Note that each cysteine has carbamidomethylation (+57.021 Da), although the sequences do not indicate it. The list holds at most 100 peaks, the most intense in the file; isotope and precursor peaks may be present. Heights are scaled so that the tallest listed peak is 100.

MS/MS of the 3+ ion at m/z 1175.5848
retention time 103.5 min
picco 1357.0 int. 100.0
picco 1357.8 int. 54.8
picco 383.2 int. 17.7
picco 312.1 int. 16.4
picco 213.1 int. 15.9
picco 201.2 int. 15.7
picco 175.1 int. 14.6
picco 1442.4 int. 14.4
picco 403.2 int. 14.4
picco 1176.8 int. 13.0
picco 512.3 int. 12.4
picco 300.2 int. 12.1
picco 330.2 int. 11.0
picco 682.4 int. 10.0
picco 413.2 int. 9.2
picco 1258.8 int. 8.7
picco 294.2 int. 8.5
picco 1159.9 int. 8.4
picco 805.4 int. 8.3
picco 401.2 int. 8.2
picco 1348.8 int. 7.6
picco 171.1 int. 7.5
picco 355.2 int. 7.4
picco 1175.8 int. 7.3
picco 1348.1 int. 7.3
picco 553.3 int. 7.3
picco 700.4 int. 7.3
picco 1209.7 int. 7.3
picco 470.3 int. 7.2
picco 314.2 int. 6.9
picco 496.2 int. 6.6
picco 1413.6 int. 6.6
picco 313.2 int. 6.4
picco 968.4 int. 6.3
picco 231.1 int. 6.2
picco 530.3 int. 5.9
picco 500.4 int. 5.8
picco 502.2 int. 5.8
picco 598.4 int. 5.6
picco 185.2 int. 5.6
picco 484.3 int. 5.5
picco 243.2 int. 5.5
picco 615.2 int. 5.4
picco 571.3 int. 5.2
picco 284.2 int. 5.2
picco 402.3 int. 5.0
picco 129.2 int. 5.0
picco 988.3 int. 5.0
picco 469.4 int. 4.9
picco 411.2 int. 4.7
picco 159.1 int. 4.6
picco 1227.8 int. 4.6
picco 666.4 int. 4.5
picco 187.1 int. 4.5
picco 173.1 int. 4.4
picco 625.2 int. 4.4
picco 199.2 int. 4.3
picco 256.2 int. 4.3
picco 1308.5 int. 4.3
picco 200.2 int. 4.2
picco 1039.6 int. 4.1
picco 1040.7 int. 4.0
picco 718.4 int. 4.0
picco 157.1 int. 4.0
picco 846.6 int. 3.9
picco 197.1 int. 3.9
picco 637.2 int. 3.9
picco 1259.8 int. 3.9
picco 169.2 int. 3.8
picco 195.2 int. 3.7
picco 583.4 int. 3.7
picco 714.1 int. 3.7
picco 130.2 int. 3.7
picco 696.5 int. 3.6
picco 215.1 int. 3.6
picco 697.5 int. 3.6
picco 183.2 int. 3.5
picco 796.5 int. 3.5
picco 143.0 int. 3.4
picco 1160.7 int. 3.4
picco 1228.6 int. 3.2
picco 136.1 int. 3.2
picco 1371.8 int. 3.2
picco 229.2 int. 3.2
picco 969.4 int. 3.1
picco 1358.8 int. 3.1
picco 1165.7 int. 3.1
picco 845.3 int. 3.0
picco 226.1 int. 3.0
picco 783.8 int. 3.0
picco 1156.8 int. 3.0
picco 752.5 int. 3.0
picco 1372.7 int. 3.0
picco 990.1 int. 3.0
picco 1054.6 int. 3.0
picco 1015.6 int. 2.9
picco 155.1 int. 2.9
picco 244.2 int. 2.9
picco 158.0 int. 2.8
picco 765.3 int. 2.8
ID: ETVAELGLPVVVRPSFTMGGLGSGMAYSAEDVER
Assignment confidence: 99%
Calculated mass: 3523.7327 Da
Precursor error: -0.0 ppm
Backbone bonds with an ion: 13 of 33
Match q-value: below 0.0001
Protein: Carbamoyl phosphate synthase large chain (carB, A0QWS5)
Residues: 162-195
Precursor neutral mass: 3523.733 Da
Stretches of unproven order: E1-T2, L6-L8, P9-V10, R13-M25, A29-D31, V32-E33
Assigned peaks:
- y1, 175.1
- y3, 403.2
- y6, 718.4
- y7, 805.4
- y8, 968.4
- y9, 1039.6
- y22^2, 1159.9
- y24^2, 1258.8
- y26^2, 1357.0
- b2, 231.1
- b3, 330.2
- b4, 401.2
- b4^2, 201.2
- b5, 530.3
- y1-H2O, 157.1
- b2-H2O, 213.1
- b3-H2O, 312.1
- b4-H2O, 383.2
- b5-H2O, 512.3
- b13^2 or b7-H2O, 682.4
- imm(Y), 136.1
- y8 isotope, 969.4

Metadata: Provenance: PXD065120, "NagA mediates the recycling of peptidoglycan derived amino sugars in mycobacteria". The analysed material came from Mycolicibacterium smegmatis. Experimental condition: material: whole cells; medium: Middlebrook 7H9; time: mid-exponential phase (OD600 0.8); genotype: wild type. Digest: trypsin. Spectra were acquired on Orbitrap Fusion. Fragment masses are of low resolution, good to about 0.5 m/z.